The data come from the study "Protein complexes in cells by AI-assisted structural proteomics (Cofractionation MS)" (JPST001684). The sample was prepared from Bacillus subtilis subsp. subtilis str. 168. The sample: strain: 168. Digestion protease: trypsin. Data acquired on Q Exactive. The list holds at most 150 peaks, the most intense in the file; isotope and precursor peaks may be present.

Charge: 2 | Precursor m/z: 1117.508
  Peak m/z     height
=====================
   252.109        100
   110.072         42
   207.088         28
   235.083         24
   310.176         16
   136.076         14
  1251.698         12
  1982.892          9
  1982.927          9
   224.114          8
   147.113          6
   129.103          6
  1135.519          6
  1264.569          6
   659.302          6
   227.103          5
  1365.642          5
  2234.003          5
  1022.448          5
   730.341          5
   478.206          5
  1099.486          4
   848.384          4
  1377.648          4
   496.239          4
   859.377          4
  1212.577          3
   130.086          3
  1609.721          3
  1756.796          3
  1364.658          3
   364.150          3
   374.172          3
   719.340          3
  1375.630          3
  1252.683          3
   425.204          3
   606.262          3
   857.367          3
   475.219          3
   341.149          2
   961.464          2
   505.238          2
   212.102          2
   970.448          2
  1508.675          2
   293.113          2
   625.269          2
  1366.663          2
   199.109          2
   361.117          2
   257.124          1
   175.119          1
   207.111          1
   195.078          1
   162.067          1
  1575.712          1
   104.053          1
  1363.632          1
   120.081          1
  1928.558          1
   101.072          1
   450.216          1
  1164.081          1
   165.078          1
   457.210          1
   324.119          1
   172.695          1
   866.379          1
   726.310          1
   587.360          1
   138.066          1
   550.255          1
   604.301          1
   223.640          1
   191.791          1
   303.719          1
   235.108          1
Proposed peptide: HNPEFTMIELYEAYADYK 99%
Chemical formula: C103H144N22O32S | Theoretical neutral mass: 2233.0038 Da | Bond coverage: 15 of 17 | From protein: Lysine--tRNA ligase (lysS, P37477) | Residues: 267-284 | Precursor neutral mass: 2233.001 Da | Order not fixed by the main ion series: H1-N2, P3-E4
Matched peaks: b2 252.109 | Imm-H 110.072 | b2-NH3 235.083 | y2 310.176 | Imm-Y 136.076 | y16 1982.892 | a2 224.114 | y1 147.113 | y1-H2O 129.103 | y9 1135.519 | y10 1264.569 | y5 659.302 | PE internal 227.103 | precursor 2234.003 | y8 1022.448 | y6 730.341 | b4 478.206 | b9 1099.486 | y11 1377.648 | y4 496.239 | y7 859.377 | b10 1212.577 | y1-NH3 130.086 | y13 1609.721 | y14 1756.796 | YEA internal 364.150 | PEF internal 374.172 | PEFTMI internal 719.340 | b11 1375.630 | y3 425.204 | PEFTM internal 606.262 | b7 857.367 | PEFT internal 475.219 | NP internal 212.102 | b8 970.448 | y12 1508.675 | YE internal 293.113 | b5 625.269 | PE-CO internal 199.109 | AY-CO internal 207.111 | b13 1575.712 | Imm-M 104.053 | Imm-F 120.081 | b6 726.310 | b9^2 550.255 | AY internal 235.108